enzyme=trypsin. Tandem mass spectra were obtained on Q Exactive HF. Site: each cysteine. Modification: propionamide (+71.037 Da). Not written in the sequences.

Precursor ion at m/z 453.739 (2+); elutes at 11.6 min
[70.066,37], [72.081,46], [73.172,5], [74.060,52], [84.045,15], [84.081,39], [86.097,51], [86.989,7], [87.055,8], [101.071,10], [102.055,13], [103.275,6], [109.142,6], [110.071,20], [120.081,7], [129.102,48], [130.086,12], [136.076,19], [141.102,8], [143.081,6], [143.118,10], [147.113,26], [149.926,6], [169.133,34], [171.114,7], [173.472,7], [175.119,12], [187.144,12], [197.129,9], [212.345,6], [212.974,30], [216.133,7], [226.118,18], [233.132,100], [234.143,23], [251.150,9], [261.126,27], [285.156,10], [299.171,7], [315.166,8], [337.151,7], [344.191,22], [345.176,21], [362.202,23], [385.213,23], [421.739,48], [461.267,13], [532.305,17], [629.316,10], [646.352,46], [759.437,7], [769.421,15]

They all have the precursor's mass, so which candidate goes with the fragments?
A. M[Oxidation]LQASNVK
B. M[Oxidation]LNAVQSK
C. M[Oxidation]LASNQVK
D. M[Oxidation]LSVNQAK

B (M[Oxidation]LNAVQSK).

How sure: high
Assigned peaks: y1 (147.113); y2 (234.143); y3 (362.202); y4 (461.267); y5 (532.305); y6 (646.352); y7 (759.437); b2 (261.126); y1-H2O (129.102); y1-NH3 (130.086); y2-H2O (216.133); y3-H2O (344.191); y3-NH3 (345.176); y6-NH3 (629.316); y6-NH3 2+ (315.166); b2-CH4SO (197.129); a2 (233.132); precursor-CH4SO 2+ (421.739); internal AV-CO (143.118); internal AV (171.114); internal NAV (285.156); internal LNA (299.171); V immonium (72.081); Q-NH3 immonium (84.045); K-NH3 immonium (84.081); L/I immonium (86.097); N immonium (87.055); Q immonium (101.071)